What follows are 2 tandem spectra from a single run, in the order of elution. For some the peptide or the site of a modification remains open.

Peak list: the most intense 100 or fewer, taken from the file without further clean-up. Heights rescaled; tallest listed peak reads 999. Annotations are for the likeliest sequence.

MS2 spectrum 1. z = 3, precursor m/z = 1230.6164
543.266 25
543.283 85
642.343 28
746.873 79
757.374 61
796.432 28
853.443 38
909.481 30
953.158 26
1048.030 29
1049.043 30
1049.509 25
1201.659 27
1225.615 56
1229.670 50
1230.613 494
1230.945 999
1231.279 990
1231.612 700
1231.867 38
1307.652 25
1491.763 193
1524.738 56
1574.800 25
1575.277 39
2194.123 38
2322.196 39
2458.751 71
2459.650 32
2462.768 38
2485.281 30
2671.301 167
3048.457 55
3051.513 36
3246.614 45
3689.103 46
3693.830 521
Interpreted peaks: 1491.763 -> y14; 909.481 -> y17²⁺; 1048.030 -> y19²⁺; 2194.123 -> y20; 2322.196 -> y21; 2485.281 -> y22; 1307.652 -> y23²⁺; 2671.301 -> y24; 3048.457 -> y27; 1524.738 -> y27²⁺; 3246.614 -> y29; 543.283 -> b6; 642.343 -> b7; 757.374 -> b8; 1230.613 -> precursor³⁺; 1230.945 -> precursor³⁺ isotope; 1231.279 -> precursor³⁺ 2nd isotope; 1231.612 -> precursor³⁺ 3rd isotope
Potential peptides:
1) DTGGLVVDYVGEYQVNYLNVPQASGDHPEITALR (confidence 0.90)
Precursor error: +7.2 ppm; Bond coverage: 12 of 33

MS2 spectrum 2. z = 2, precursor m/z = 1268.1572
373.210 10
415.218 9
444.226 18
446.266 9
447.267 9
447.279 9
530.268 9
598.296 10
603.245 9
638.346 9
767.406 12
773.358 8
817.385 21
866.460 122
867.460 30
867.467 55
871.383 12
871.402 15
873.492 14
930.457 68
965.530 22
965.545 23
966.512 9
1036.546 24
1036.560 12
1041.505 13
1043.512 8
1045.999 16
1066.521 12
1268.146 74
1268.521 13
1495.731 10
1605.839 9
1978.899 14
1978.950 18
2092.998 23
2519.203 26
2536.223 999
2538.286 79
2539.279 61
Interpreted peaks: 373.210 -> y3; 866.460 -> y8; 965.530 -> y9; 1605.839 -> y15; 603.245 -> b4; 817.385 -> b6; 930.457 -> b7; 638.346 -> y12-NH3²⁺; 1268.146 -> precursor²⁺; 867.460 -> y8 isotope; 867.467 -> y8 isotope
Potential peptides:
1) YEFYTLLPESEVVVPPEAVPEK (confidence 0.60)
Further peaks fit a co-eluting peptide: GILC(+57.02)GGPTDAVDMNVYANEIWLK, 2+, precursor 1268.62. Ions: 444.226 -> b4; 871.402 -> b9; 1036.546 -> y8; 1041.505 -> b11; 1495.731 -> y12; 1978.950 -> y17; 2092.998 -> y19

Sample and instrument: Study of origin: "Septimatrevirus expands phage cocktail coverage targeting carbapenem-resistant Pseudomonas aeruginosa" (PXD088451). Protein digestion was performed with trypsin. Instrument used: timsTOF HT.